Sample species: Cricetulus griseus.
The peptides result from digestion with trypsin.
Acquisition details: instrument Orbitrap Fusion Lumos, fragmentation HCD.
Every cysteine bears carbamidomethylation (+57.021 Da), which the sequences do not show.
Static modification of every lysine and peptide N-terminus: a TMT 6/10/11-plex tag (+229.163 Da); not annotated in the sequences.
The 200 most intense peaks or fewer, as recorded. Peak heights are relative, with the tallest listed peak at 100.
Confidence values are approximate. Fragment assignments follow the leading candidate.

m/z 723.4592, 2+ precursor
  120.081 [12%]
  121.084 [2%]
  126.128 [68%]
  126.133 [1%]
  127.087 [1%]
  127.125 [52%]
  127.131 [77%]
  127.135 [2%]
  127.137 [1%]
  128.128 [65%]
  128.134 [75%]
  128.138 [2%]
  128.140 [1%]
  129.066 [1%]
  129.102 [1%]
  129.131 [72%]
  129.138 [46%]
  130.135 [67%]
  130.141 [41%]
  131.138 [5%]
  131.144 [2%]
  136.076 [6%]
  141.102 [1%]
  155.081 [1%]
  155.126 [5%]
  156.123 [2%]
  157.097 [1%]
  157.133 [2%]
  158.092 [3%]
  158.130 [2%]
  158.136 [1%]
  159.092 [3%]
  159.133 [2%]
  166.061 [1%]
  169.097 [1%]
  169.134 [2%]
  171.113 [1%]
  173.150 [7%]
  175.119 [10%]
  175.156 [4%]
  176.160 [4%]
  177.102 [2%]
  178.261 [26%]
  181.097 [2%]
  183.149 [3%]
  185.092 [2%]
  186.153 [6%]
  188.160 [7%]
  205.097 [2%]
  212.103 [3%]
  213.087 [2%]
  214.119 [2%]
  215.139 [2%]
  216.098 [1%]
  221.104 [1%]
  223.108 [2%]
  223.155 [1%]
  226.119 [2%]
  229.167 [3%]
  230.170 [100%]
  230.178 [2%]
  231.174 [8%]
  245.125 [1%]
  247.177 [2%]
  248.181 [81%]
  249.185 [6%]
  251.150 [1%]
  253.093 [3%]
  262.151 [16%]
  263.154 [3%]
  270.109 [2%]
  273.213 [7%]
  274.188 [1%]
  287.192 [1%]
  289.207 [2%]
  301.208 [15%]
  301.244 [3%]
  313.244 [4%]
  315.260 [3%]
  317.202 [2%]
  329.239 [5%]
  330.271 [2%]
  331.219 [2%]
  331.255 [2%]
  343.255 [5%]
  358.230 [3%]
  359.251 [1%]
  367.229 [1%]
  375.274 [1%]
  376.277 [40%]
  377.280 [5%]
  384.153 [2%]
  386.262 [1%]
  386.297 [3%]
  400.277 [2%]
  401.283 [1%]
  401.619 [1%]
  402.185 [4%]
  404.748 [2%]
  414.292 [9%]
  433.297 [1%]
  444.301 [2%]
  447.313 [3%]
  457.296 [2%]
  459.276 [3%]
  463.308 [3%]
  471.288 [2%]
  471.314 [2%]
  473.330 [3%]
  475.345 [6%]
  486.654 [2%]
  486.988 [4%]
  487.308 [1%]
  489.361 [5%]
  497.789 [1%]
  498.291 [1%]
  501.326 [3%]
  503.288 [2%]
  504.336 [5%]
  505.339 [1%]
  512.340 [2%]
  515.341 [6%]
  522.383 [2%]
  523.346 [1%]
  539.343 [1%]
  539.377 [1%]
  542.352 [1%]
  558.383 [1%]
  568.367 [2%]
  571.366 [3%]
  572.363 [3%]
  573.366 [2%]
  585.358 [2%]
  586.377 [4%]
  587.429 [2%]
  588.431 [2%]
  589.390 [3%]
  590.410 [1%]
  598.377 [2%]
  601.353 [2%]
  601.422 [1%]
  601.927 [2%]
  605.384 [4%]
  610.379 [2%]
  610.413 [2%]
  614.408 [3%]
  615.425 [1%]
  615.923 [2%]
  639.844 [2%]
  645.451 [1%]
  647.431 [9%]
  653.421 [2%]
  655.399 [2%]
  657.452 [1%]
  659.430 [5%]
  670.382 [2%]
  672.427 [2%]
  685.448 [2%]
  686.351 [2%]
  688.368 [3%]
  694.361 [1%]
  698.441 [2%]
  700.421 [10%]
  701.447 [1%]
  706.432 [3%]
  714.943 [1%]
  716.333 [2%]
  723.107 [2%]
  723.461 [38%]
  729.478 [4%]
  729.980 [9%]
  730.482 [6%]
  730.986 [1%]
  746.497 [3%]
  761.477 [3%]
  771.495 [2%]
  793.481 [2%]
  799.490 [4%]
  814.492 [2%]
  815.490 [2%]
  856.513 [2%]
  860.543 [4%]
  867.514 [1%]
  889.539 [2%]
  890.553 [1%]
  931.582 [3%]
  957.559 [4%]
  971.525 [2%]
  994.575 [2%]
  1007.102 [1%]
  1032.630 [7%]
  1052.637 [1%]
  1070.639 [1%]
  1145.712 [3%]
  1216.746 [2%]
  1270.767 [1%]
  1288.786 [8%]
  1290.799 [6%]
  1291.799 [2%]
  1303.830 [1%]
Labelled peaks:
ion	m/z
y1	376.277
y2	489.361
y3	590.410
y4	647.431
y5	746.497
y6	860.543
y7	931.582
y8	1032.630
y9	1145.712
b1	301.208
b2	414.292
b3	515.341
b4	586.377
b5	700.421
b6	799.490
b7	856.513
b8	957.559
b9	1070.639
y1-NH3	359.251
y5-NH3	729.478
b4-H2O	568.367
b9-H2O	1052.637
a1	273.213
a2	386.297
a4	558.383
a5	672.427
a6	771.495
precursor-NH3²⁺	714.943
precursor²⁺	723.461
cleaved tag	230.170
reporter	126.128
reporter	126.133
reporter	127.125
reporter	127.131
reporter	127.135
reporter	127.137
reporter	128.128
reporter	128.134
reporter	128.138
reporter	128.140
reporter	129.131
reporter	129.138
reporter	130.135
reporter	130.141
reporter	131.138
reporter	131.144
cleaved tag 13C	231.174
y1 13C	377.280
Ranked matches: {"AITANVGTLK": "99%"}
PTMs: only the fixed ones; Calculated mass: 1444.9019 Da; Precursor error: +1.3 ppm; Bond coverage: 9 of 9; Measured neutral mass: 1444.904 Da